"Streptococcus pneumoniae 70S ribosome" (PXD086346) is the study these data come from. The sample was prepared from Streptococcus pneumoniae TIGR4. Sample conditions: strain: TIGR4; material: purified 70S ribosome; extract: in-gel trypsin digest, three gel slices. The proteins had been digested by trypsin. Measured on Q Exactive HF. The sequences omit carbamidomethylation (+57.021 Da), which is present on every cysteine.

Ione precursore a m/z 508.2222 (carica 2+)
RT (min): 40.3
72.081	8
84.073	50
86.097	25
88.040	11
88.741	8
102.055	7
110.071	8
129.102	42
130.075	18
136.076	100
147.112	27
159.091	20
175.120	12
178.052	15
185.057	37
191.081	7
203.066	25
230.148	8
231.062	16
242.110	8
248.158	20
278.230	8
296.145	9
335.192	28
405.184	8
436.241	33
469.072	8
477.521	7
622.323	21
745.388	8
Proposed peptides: {"DDYWTSTK": "99%"}
Modifications: none | Protein match: Iron-compound ABC transporter, iron-compound-binding protein (SP_1872, A0A0H2URK5) | Location: 148-155 | Protein's organism: Streptococcus pneumoniae
Identified fragments: y1 (147.112), y2 (248.158), y3 (335.192), y4 (436.241), y5 (622.323), b2 (231.062), y1-18 (129.102), y2-18 (230.148), a1 (88.040), a2 (203.066), Y immonium (136.076), W immonium (159.091)